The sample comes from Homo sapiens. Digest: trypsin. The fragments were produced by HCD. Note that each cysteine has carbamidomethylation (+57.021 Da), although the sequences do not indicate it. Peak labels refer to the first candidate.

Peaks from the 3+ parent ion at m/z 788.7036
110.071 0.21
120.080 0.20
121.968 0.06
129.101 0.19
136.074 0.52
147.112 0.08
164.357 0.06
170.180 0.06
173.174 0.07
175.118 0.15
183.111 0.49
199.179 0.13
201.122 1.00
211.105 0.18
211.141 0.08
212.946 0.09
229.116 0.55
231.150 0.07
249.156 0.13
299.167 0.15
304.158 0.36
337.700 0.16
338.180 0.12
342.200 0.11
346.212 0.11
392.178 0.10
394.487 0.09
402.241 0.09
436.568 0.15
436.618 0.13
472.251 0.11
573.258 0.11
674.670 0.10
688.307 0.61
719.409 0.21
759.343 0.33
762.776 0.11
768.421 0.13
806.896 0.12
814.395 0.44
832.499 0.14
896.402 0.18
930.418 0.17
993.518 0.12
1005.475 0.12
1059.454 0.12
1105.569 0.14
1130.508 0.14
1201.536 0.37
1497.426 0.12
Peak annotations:
- y1 +K, 147.112
- y6, 688.307
- y7 +A, 759.343
- y8 +H, 896.402
- y9 +Y, 1059.454
- y10 +A, 1130.508
- y11 +A, 1201.536
- y17++, 930.418
- b2 +EV, 229.116
- b3 +I, 342.200
- y1-H2O, 129.101
- b2-H2O, 211.105
- a2, 201.122
- int(IYD), 392.178
- H immonium, 110.071
- Y immonium, 136.074
Call: EVIYDMLN(+0.98)ALAAYHAPEEADK, 65% or EVIYDMLNALAAYHAPEEADK isolated at M+1, 35%
Either deamidation, or the instrument picked a heavier isotope.
Protein match: E3 ubiquitin-protein ligase HUWE1 (HUWE1, Q7Z6Z7) | Species: Homo sapiens